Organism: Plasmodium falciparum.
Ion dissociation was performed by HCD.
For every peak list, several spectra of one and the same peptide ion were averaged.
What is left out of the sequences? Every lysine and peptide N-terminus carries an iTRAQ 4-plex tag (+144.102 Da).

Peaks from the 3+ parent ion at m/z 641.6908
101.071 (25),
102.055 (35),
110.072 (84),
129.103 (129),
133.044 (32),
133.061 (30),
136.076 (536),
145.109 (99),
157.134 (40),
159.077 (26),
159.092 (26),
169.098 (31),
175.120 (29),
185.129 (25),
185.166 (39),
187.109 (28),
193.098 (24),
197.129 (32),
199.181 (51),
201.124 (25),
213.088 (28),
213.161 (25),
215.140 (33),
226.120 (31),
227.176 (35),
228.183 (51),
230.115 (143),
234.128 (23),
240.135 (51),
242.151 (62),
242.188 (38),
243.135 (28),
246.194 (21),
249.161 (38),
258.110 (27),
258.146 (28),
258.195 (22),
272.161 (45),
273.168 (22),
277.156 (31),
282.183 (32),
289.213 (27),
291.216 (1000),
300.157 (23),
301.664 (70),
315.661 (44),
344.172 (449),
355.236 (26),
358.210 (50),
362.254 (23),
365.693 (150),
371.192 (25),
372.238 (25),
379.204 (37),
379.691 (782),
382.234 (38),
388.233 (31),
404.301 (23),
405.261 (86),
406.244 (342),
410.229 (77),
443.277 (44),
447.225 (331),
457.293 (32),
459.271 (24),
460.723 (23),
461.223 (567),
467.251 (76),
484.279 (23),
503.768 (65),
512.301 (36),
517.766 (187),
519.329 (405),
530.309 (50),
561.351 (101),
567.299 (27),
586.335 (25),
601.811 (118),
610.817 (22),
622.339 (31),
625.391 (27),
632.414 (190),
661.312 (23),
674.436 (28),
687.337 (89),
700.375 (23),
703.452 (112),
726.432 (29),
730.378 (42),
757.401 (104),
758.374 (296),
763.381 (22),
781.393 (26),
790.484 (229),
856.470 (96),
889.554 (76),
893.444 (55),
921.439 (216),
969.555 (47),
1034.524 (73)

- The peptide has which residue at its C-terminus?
  K, lysine.

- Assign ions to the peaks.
  291.216 -> y1, 406.244 -> y2, 519.329 -> y3, 632.414 -> y4, 703.452 -> y5, 790.484 -> y6, 889.554 -> y7, 273.168 -> b2, 410.229 -> b3, 467.251 -> b4, 234.128 -> b4++, 315.661 -> b5++, 687.337 -> b6, 344.172 -> b6++, 758.374 -> b7, 379.691 -> b7++, 921.439 -> b8, 461.223 -> b8++, 1034.524 -> b9, 517.766 -> b9++, 567.299 -> b10++, 610.817 -> b11++, 388.233 -> y2-H2O, 601.811 -> b11-H2O++, 382.234 -> a3, 730.378 -> a7, 893.444 -> a8, 157.134 -> int AI-CO, 159.077 -> int SA, 169.098 -> int VS-H2O, 185.129 -> int AI, 185.166 -> int LV-CO, 187.109 -> int VS, 199.181 -> int IL-CO, 213.161 -> int LV, 227.176 -> int IL, 240.135 -> int VSA-H2O, 249.161 -> int YL-CO, 258.146 -> int VSA, 272.161 -> int SAI, 277.156 -> int YL, 110.072 -> imm. H, 136.076 -> imm. Y, 145.109 -> whole tag

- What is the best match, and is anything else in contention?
  GAHGYGAYLVSAILDK [confident]

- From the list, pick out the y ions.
  y1, y2, y3, y4, y5, y6 and y7.

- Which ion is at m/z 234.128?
  m/z 234.128 is b4++: the first 4 residues (GAHG), charge 2+.

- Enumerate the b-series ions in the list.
  b2, b3, b4, b5, b6, b7, b8, b9, b10 and b11.